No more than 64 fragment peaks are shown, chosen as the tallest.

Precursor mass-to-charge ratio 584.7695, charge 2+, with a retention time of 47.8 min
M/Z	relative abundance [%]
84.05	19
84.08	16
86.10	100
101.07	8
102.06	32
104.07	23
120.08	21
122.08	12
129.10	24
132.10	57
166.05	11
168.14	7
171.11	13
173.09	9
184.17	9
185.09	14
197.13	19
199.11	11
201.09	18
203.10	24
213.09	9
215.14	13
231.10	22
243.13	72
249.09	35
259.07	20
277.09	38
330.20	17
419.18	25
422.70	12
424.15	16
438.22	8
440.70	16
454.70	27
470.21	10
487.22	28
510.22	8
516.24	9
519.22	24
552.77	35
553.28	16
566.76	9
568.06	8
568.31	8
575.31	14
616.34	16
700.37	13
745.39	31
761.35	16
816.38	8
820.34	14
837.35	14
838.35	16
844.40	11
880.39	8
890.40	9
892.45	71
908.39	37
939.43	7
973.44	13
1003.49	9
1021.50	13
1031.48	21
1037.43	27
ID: M[+15.9949]EFERQAEI (0.99)
Modified residues: oxidation on M1
Theoretical neutral mass: 1167.5230 Da
Cleavages seen: 7 of 8
Protein match: Charged multivesicular body protein 2a (CHMP2A, O43633)
Position in protein: 127-135
Protein's organism: Homo sapiens
Precursor neutral mass: 1167.524 Da
Annotated peaks: 132.10 -> y1 | 616.34 -> y5 | 745.39 -> y6 | 892.45 -> y7 | 1021.50 -> y8 | 277.09 -> b2 | 424.15 -> b3 | 837.35 -> b6 | 419.18 -> b6(2+) | 908.39 -> b7 | 454.70 -> b7(2+) | 1037.43 -> b8 | 519.22 -> b8(2+) | 243.13 -> y2-H2O | 438.22 -> y7-NH3(2+) | 1003.49 -> y8-H2O | 213.09 -> b2-CH4SO | 259.07 -> b2-H2O | 820.34 -> b6-NH3 | 844.40 -> b7-CH4SO | 973.44 -> b8-CH4SO | 510.22 -> b8-H2O(2+) | 249.09 -> a2 | 880.39 -> a7 | 552.77 -> precursor-CH4SO(2+) | 173.09 -> int(AE-CO) | 201.09 -> int(AE) | 84.05 -> imm. E-H2O | 86.10 -> imm. L/I | 101.07 -> imm. Q | 102.06 -> imm. E | 120.08 -> imm. F

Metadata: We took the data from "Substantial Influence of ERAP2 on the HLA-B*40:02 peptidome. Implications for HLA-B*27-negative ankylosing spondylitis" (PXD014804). The analysed material came from Homo sapiens. Recorded for this sample: strain: HMy2.C1R transfected with HLA-B*40:02; material: B lymphoblastoid cells; extract: HLA class I-bound peptides (W6/32 immunoaffinity, acid elution). These peptides were analyzed without prior protease digestion. Acquired on Q Exactive with HCD.